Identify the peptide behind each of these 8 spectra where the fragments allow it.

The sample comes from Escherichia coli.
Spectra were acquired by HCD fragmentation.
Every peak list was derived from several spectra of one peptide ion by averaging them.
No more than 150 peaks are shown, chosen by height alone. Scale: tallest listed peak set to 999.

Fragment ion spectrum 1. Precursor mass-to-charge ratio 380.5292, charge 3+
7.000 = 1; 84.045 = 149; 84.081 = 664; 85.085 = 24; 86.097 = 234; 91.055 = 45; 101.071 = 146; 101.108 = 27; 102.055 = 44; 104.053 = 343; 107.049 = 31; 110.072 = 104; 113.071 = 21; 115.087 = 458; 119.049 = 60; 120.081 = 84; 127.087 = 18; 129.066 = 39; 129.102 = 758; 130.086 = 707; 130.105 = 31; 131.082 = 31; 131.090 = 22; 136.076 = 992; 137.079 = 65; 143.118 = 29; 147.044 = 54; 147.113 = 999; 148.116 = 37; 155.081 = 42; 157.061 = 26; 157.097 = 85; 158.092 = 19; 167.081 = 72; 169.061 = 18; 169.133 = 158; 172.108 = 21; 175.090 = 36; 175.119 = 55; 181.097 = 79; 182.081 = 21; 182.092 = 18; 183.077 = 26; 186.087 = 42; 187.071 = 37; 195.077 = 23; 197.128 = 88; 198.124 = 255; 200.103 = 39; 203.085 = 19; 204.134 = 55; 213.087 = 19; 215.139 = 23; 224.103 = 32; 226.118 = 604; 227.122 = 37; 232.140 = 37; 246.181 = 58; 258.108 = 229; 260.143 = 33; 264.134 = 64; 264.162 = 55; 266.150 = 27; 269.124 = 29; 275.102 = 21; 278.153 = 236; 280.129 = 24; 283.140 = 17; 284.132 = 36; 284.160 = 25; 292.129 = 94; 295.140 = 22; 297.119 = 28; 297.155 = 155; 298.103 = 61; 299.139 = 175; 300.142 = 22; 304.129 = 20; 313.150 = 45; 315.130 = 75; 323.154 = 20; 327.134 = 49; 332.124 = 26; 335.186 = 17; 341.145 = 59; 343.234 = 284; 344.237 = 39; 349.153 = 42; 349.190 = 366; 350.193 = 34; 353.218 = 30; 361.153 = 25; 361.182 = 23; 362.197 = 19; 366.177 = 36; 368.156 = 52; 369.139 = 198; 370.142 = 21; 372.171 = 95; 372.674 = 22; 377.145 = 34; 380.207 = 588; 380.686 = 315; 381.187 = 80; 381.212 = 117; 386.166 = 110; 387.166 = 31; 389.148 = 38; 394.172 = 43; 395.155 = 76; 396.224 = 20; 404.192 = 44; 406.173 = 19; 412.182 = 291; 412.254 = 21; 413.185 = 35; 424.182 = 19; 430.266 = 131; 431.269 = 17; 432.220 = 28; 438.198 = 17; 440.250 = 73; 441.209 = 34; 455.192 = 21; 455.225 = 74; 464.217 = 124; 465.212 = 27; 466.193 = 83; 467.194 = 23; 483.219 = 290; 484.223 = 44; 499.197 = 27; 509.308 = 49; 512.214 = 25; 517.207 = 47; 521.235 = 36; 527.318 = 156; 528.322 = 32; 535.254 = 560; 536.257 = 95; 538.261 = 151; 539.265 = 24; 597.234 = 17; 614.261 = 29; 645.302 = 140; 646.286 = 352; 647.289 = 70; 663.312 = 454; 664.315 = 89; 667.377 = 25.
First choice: YYQGTPSPVK, 0.99
Mods: none; Molecular formula: C53H78N12O16; Monoisotopic mass: 1138.5659 Da; Backbone bonds with an ion: 8 of 9; From protein: Isocitrate dehydrogenase [NADP] (icd, P08200)
Peak annotations:
147.113: y1
246.181: y2
343.234: y3
430.266: y4
527.318: y5
264.162: y5^2
327.134: b2
455.192: b3
512.214: b4
129.102: y1-18
130.086: y1-17
412.254: y4-18
509.308: y5-18
667.377: y7-18
299.139: a2
484.223: a4
266.150: internal SPV-18
284.160: internal SPV
349.153: internal YQG
381.212: internal PSPV
84.045: immonium Q-17
84.081: immonium K-17
101.071: immonium Q
101.108: immonium K
136.076: immonium Y
85.085: immonium K-17 13C
130.105: y1-18 13C
131.090: y1-17 13C
137.079: immonium Y 13C
148.116: y1 13C
300.142: a2 13C
344.237: y3 13C
431.269: y4 13C
528.322: y5 13C

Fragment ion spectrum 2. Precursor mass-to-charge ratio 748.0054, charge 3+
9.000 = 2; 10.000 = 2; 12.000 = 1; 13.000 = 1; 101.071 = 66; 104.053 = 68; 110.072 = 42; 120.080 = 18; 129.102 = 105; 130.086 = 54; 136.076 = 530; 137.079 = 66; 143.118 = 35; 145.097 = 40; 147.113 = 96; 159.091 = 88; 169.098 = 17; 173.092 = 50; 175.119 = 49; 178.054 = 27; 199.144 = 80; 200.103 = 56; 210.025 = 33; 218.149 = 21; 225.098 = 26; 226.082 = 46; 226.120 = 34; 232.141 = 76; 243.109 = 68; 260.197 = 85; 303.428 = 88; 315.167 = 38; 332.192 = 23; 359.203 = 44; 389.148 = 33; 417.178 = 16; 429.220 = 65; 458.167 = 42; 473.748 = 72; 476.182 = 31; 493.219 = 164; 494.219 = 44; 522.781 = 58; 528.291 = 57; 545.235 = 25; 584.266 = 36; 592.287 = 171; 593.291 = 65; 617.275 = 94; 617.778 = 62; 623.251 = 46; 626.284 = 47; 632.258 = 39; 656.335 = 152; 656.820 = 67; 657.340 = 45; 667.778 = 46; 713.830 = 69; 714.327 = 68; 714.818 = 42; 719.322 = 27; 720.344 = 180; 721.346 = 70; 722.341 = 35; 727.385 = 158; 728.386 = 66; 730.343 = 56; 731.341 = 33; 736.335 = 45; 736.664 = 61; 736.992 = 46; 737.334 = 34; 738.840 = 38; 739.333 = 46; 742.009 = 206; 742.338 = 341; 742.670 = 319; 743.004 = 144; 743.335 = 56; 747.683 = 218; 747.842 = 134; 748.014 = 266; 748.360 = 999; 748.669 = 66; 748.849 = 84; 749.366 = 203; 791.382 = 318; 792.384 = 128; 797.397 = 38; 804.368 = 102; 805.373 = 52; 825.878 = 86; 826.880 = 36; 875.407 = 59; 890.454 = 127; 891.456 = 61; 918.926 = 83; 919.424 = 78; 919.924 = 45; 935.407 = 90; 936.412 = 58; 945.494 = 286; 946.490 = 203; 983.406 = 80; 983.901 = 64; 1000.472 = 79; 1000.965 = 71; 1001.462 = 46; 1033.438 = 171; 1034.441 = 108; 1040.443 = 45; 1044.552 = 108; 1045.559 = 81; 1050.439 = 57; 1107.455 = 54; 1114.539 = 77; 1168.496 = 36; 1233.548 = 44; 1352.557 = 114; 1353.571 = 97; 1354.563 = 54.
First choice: YRTYGYMN[+0.9840]GSSAVAQVNM[+15.9949]GR, 0.99
Mods: deamidation on N8 and oxidation on M18; Molecular formula: C94H144N28O32S2; Monoisotopic mass: 2240.9943 Da; Backbone bonds with an ion: 11 of 19
Peak annotations:
175.119: y1
232.141: y2
493.219: y4
592.287: y5
720.344: y6
791.382: y7
890.454: y8
804.368: b6
935.407: b7
1050.439: b8
1107.455: b9
1352.557: b12
875.407: b16^2
429.220: y4-64
528.291: y5-64
727.385: y7-64
632.258: b11-18^2
667.778: b12-18^2
742.009: parent-18^3
748.014: parent^3
200.103: internal AQ
101.071: immonium Q
104.053: immonium M
136.076: immonium Y
137.079: immonium Y 13C
494.219: y4 13C
593.291: y5 13C
721.346: y6 13C
722.341: y6 13C2
728.386: y7-64 13C
742.338: parent-18^3 13C
742.670: parent-18^3 13C2
743.004: parent-18^3 13C3
792.384: y7 13C
805.373: b6 13C
891.456: y8 13C
936.412: b7 13C
1353.571: b12 13C
1354.563: b12 13C2

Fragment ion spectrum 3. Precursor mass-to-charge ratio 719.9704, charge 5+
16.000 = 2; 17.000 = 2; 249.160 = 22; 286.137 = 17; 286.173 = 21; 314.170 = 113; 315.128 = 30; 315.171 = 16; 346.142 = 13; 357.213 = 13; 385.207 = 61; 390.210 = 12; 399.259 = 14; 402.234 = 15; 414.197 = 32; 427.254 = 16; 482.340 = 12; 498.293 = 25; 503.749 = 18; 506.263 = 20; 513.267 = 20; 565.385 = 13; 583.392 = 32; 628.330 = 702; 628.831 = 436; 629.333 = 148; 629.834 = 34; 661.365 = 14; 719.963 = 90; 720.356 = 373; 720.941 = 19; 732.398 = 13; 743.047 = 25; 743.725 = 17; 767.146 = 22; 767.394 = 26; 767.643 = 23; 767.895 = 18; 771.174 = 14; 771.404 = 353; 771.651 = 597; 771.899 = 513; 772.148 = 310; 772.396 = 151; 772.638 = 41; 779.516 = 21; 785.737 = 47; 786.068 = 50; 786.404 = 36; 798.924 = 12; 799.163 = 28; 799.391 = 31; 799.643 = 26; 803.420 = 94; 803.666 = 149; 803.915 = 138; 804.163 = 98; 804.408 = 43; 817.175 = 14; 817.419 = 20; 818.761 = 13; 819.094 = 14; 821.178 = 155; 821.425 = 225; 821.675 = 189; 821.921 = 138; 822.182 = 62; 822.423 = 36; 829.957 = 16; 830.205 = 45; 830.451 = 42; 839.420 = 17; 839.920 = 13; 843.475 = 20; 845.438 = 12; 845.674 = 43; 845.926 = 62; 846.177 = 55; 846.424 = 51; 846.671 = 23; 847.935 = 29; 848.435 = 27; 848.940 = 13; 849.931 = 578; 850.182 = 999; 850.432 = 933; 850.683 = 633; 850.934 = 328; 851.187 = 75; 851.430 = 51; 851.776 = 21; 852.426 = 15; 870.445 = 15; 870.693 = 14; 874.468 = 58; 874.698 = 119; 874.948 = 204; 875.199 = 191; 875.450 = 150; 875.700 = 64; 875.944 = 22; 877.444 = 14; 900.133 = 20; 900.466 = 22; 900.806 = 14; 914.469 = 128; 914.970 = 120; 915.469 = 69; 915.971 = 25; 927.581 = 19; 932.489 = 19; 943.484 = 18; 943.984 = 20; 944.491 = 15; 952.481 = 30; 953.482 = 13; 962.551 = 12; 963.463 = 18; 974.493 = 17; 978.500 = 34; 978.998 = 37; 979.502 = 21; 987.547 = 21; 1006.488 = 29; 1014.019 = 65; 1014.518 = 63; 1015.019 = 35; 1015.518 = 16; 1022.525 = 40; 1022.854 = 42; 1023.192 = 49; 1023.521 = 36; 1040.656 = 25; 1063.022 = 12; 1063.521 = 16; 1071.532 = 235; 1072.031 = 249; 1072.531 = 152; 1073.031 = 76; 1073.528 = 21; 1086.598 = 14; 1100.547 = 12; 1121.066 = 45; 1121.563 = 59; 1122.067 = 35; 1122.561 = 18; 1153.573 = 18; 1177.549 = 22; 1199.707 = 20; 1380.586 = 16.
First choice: VVDAQPMRFPVQYVN[+0.9840]RPNLDFRGYAGTLASGR, 0.80; else VVDAQPMRFPVQ[+0.9840]YVNRPNLDFRGYAGTLASGR, 0.05
The fragments leave the site open.
From protein: Sulfate adenylyltransferase subunit 1 (cysN, P23845)
Peak annotations (top candidate):
390.210: y4
661.365: y7
732.398: y8
952.481: y10
628.330: y12^2
847.935: y16^2
314.170: b3
385.207: b4
513.267: b5
877.444: y9-18
839.420: y16-17^2
974.493: y18-18^2
286.173: a3
357.213: a4
719.963: parent^5
315.171: b3 13C
628.831: y12^2 13C
629.333: y12^2 13C2
629.834: y12^2 13C3
839.920: y16-17^2 13C
848.435: y16^2 13C
848.940: y16^2 13C2
953.482: y10 13C

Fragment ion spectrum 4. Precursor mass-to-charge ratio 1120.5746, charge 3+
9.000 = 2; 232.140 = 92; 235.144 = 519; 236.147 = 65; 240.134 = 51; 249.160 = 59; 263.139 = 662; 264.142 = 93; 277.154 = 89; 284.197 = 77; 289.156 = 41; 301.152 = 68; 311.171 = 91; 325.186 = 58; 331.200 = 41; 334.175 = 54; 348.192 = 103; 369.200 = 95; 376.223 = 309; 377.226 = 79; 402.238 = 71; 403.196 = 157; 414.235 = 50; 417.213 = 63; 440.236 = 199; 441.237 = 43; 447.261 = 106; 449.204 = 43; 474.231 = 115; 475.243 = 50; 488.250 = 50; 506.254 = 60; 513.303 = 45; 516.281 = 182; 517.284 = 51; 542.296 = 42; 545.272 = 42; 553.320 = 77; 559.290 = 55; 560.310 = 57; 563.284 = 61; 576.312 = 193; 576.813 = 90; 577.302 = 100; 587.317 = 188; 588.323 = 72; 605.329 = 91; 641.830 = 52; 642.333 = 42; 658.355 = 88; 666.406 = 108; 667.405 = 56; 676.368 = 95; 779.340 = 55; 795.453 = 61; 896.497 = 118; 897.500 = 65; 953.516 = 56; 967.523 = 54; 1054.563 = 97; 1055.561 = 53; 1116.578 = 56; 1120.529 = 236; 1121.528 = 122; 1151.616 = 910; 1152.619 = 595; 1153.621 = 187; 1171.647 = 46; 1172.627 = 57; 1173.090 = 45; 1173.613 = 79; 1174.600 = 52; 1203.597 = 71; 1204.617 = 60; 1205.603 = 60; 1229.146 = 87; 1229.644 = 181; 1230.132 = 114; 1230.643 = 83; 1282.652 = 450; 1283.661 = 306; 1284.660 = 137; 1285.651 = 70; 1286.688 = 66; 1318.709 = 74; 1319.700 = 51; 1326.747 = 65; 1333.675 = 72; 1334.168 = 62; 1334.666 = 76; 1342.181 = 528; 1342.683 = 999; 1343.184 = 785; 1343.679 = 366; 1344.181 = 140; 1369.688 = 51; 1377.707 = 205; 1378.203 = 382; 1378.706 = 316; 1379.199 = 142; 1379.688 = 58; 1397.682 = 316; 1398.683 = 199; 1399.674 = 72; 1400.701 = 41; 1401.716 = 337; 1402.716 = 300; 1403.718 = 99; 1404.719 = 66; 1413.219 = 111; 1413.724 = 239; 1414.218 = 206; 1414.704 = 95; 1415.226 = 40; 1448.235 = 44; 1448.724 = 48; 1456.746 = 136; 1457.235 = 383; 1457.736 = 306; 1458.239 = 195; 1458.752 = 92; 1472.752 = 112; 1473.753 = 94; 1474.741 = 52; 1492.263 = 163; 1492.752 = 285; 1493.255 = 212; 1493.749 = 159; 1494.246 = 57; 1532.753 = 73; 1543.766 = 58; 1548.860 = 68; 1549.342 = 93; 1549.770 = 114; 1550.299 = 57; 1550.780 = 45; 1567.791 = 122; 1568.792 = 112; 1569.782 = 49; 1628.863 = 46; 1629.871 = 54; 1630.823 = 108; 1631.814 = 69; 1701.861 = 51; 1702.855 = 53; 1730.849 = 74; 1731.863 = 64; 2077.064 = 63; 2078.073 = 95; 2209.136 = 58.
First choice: VYLASAAPEIRFPN[+0.9840]VYGIDMPSATELIAHGR, 0.99
Mods: deamidation on N14; Molecular formula: C152H235N39O45S; Monoisotopic mass: 3358.7020 Da; Backbone bonds with an ion: 25 of 30; From protein: Amidophosphoribosyltransferase (purF, P0AG16)
Peak annotations:
232.140: y2
369.200: y3
440.236: y4
553.320: y5
666.406: y6
795.453: y7
896.497: y8
967.523: y9
1054.563: y10
1151.616: y11
576.312: y11^2
1282.652: y12
641.830: y12^2
1397.682: y13
1567.791: y15
1730.849: y16
1173.090: y21^2
1229.644: y22^2
1342.683: y24^2
1378.203: y25^2
1413.724: y26^2
1457.235: y27^2
1630.823: y30^2
263.139: b2
376.223: b3
447.261: b4
605.329: b6
676.368: b7
1171.647: b11
1318.709: b12
1629.871: b15
2078.073: b19
1549.770: y15-18
1333.675: y24-18^2
1369.688: y25-17^2
1448.235: y27-18^2
516.281: b5-18
587.317: b6-18
658.355: b7-18
235.144: a2
240.134: internal AAP
249.160: internal YL-28
277.154: internal YL
301.152: internal ASAA
334.175: internal YGI
348.192: internal YLA
449.204: internal YGID
236.147: a2 13C
264.142: b2 13C
377.226: b3 13C
441.237: y4 13C
517.284: b5-18 13C
576.813: y11^2 13C
588.323: b6-18 13C
642.333: y12^2 13C
667.405: y6 13C
897.500: y8 13C
1055.561: y10 13C
1152.619: y11 13C
1153.621: y11 13C2
1230.132: y22^2 13C
1230.643: y22^2 13C2
1283.661: y12 13C
1284.660: y12 13C2
1285.651: y12 13C3
1319.700: b12 13C
1334.168: y24-18^2 13C
1334.666: y24-18^2 13C2
1343.184: y24^2 13C
1343.679: y24^2 13C2
1344.181: y24^2 13C3
1378.706: y25^2 13C
1379.199: y25^2 13C2
1379.688: y25^2 13C3
1398.683: y13 13C
1399.674: y13 13C2
1400.701: y13 13C3
1414.218: y26^2 13C
1414.704: y26^2 13C2
1415.226: y26^2 13C3
1448.724: y27-18^2 13C
1457.736: y27^2 13C
1458.239: y27^2 13C2
1458.752: y27^2 13C3
1550.780: y15-18 13C
1568.792: y15 13C
1569.782: y15 13C2
1731.863: y16 13C

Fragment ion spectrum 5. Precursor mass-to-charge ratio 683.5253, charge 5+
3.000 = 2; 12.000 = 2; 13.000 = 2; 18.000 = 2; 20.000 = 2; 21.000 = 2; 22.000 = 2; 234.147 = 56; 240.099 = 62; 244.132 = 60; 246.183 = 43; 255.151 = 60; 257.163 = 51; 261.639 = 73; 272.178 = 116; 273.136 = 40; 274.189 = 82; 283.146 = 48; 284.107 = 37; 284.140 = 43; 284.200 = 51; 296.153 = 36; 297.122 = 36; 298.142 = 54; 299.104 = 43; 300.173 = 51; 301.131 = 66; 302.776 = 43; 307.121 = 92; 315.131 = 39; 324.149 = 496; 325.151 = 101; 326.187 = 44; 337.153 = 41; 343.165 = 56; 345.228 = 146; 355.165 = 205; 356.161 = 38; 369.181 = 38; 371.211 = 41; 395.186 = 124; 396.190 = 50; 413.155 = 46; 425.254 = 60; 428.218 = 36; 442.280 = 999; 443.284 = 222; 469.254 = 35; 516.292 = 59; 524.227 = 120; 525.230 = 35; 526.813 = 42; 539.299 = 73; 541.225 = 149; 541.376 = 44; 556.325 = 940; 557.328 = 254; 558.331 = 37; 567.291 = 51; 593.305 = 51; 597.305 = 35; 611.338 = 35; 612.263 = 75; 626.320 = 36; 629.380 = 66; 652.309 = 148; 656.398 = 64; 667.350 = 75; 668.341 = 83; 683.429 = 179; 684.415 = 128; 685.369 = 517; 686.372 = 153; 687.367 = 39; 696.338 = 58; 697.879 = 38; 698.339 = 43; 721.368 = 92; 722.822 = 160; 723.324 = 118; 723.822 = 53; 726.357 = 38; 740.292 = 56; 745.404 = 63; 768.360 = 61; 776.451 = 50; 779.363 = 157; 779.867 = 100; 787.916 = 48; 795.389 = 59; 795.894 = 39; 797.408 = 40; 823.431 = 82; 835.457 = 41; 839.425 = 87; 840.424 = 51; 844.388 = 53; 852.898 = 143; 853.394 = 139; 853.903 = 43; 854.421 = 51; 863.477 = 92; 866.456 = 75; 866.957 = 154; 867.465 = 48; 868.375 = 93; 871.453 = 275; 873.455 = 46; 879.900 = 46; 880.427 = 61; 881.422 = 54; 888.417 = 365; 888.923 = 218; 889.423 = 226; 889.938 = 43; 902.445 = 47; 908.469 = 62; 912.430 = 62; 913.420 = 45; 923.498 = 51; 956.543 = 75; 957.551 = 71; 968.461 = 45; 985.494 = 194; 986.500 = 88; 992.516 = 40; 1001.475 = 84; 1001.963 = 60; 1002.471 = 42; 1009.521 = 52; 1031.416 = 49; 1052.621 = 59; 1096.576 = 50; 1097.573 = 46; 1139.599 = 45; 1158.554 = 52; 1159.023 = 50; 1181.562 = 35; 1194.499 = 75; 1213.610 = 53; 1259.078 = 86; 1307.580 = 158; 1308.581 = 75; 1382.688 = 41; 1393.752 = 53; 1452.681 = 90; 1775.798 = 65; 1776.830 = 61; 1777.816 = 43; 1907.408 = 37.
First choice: WHAESEQYYLHLFAPEQADLNWENPAVR, 0.99
Mods: none; Molecular formula: C157H217N41O46; Monoisotopic mass: 3412.5901 Da; Backbone bonds with an ion: 22 of 27; From protein: Trehalose-6-phosphate hydrolase (treC, P28904)
Peak annotations:
274.189: y2
345.228: y3
442.280: y4
556.325: y5
685.369: y6
871.453: y7
985.494: y8
1213.610: y10
324.149: b2
395.186: b3
524.227: b4
740.292: b6
868.375: b7
1031.416: b8
1194.499: b9
1307.580: b10
722.822: b11^2
779.363: b12^2
852.898: b13^2
888.417: b14^2
1001.475: b16^2
1158.554: b19^2
257.163: y2-17
425.254: y4-17
539.299: y5-17
667.350: y6-18
668.341: y6-17
854.421: y7-17
968.461: y8-17
698.339: y12-17^2
844.388: b13-17^2
879.900: b14-17^2
296.153: a2
273.136: internal NW-28
283.146: internal NPA
298.142: internal APE
301.131: internal NW
315.131: internal QAD
337.153: internal PEQ-18
343.165: internal DLN
355.165: internal PEQ
428.218: internal QADL
469.254: internal HLFA
541.225: internal PEQAD
325.151: b2 13C
396.190: b3 13C
443.284: y4 13C
525.230: b4 13C
557.328: y5 13C
558.331: y5 13C2
686.372: y6 13C
687.367: y6 13C2
723.324: b11^2 13C
723.822: b11^2 13C2
779.867: b12^2 13C
853.394: b13^2 13C
853.903: b13^2 13C2
888.923: b14^2 13C
889.423: b14^2 13C2
889.938: b14^2 13C3
986.500: y8 13C
1001.963: b16^2 13C
1002.471: b16^2 13C2
1308.581: b10 13C

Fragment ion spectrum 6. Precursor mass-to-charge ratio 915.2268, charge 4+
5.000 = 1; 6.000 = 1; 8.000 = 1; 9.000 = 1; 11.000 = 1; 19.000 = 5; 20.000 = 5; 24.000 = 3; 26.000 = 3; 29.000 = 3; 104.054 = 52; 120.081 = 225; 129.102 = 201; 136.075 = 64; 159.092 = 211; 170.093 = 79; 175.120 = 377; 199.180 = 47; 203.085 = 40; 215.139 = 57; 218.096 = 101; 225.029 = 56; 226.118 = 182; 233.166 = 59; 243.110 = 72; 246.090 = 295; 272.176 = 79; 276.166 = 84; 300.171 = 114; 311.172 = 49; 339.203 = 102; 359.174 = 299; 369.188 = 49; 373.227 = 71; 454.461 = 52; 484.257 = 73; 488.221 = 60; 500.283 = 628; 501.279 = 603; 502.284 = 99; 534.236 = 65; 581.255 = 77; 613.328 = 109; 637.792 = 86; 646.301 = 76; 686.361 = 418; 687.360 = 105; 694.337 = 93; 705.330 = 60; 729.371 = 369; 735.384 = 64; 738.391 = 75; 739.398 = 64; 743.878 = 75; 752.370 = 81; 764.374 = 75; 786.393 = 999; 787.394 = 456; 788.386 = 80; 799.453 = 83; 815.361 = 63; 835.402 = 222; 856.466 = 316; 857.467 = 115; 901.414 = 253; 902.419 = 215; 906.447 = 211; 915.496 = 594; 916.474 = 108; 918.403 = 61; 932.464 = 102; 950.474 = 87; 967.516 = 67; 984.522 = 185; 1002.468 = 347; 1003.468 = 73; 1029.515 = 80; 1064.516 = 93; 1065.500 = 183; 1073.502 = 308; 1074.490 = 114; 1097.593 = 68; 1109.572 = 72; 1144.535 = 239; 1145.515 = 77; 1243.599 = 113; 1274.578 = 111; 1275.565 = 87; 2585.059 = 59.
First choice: WLSYPGFVPQLGNNADSVIFINQLQGLWPVER, 0.90
Mods: none; Molecular formula: C172H253N43O46; Monoisotopic mass: 3656.8780 Da; Backbone bonds with an ion: 9 of 31; From protein: Protein YdcF (ydcF, P34209)
Peak annotations:
175.120: y1
500.283: y4
686.361: y5
799.453: y6
856.466: y7
984.522: y8
613.328: y10^2
300.171: b2
950.474: b8
484.257: y8-17^2
369.188: b3-18
932.464: b8-18
1029.515: b9-18
272.176: a2
339.203: internal PQL
120.081: immonium F
136.075: immonium Y
159.092: immonium W
687.360: y5 13C
857.467: y7 13C

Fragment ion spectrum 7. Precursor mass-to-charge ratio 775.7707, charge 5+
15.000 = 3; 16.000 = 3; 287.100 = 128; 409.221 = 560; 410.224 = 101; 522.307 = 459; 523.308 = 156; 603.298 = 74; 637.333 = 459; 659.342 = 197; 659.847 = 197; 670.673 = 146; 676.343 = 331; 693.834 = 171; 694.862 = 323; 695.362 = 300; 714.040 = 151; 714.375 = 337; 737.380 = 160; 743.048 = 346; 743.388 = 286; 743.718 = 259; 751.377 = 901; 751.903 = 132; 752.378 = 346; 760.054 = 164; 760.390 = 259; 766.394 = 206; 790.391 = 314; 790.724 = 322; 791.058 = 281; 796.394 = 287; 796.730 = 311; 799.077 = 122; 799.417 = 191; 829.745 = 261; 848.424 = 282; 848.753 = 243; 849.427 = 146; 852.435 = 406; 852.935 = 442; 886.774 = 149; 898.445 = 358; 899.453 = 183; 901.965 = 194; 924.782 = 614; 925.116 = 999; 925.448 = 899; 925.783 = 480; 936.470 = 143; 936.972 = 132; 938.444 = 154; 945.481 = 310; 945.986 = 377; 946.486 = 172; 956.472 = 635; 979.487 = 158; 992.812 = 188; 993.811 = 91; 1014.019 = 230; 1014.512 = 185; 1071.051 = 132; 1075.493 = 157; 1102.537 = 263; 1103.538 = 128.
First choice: YRENRPGYPAIAISDVSHISC[+57.0215]VGN[+0.9840]DFGFNDIFSR, 0.95
Mods: carbamidomethylation on C21 and deamidation on N24; Molecular formula: C171H252N48O54S; Monoisotopic mass: 3873.8169 Da; Backbone bonds with an ion: 17 of 33; From protein: Phosphoheptose isomerase (gmhA, P63224)
Peak annotations:
409.221: y3
522.307: y4
637.333: y5
751.377: y6
898.445: y7
1102.537: y9
659.342: b11^2
694.862: b12^2
852.435: b15^2
901.965: b16^2
945.481: b17^2
1014.019: b18^2
676.343: b18^3
714.040: b19^3
743.048: b20^3
796.394: b21^3
848.424: b23^3
886.774: b24^3
938.444: y8-17
936.470: b17-18^2
410.224: y3 13C
523.308: y4 13C
659.847: b11^2 13C
695.362: b12^2 13C
714.375: b19^3 13C
743.388: b20^3 13C
743.718: b20^3 13C2
752.378: y6 13C
796.730: b21^3 13C
848.753: b23^3 13C
852.935: b15^2 13C
899.453: y7 13C
936.972: b17-18^2 13C
945.986: b17^2 13C
946.486: b17^2 13C2
1014.512: b18^2 13C
1103.538: y9 13C

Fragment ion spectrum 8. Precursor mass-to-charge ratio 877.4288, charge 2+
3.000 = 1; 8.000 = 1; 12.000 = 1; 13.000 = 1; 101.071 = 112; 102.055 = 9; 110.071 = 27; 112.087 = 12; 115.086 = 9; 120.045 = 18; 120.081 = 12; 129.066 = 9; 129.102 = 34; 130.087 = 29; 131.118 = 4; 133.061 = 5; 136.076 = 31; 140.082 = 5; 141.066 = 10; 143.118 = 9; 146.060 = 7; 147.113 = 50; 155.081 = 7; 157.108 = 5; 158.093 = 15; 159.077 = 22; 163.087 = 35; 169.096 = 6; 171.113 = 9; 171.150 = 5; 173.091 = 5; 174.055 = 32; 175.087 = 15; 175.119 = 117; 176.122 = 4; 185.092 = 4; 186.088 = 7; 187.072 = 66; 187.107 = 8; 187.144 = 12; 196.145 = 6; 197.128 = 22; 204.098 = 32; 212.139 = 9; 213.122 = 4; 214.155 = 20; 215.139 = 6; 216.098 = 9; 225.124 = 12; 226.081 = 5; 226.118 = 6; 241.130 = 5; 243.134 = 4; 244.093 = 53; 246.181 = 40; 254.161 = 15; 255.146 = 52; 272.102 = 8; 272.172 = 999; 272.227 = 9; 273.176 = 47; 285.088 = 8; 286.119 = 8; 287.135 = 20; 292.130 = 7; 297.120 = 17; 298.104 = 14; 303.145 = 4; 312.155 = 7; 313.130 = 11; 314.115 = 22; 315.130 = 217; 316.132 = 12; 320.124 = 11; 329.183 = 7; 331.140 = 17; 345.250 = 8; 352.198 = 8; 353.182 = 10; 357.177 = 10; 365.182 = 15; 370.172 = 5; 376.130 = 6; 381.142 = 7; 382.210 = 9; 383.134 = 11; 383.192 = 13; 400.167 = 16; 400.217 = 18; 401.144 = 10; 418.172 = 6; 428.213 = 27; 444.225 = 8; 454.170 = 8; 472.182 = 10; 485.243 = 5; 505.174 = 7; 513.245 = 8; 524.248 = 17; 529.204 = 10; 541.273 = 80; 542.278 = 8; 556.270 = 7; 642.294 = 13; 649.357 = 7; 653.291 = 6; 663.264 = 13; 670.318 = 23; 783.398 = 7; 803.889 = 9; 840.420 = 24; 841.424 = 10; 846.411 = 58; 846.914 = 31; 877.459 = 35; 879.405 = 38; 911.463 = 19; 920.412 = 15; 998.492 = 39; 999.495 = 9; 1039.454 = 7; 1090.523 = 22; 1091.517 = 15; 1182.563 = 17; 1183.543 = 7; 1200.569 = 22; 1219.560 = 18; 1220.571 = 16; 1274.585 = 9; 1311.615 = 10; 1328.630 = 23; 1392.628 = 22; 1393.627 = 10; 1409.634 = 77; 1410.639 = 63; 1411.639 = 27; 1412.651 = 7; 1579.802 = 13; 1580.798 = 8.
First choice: ADQIQ[+14.0157]WSAGIEPGDPR, 0.99
Mods: methylation on Q5; Molecular formula: C76H116N22O26; Monoisotopic mass: 1752.8431 Da; Backbone bonds with an ion: 12 of 15; From protein: Isocitrate lyase (aceA, P0A9G6)
Peak annotations:
175.119: y1
272.172: y2
444.225: y4
541.273: y5
670.318: y6
783.398: y7
840.420: y8
911.463: y9
998.492: y10
187.072: b2
315.130: b3
428.213: b4
157.108: y1-18
158.093: y1-17
254.161: y2-18
255.146: y2-17
370.172: y3-17
524.248: y5-17
653.291: y6-17
297.120: b3-18
298.104: b3-17
159.077: a2
287.135: a3
400.217: a4
129.066: internal AG
143.118: internal GI-28
155.081: internal PG
171.113: internal GI
215.139: internal IE-28
216.098: internal SAG
225.124: internal IE-18
243.134: internal IE
244.093: internal DQ
329.183: internal SAGI
357.177: internal DQI
101.071: immonium Q
102.055: immonium E
112.087: immonium R-17
176.122: y1 13C
273.176: y2 13C
316.132: b3 13C
542.278: y5 13C
841.424: y8 13C
999.495: y10 13C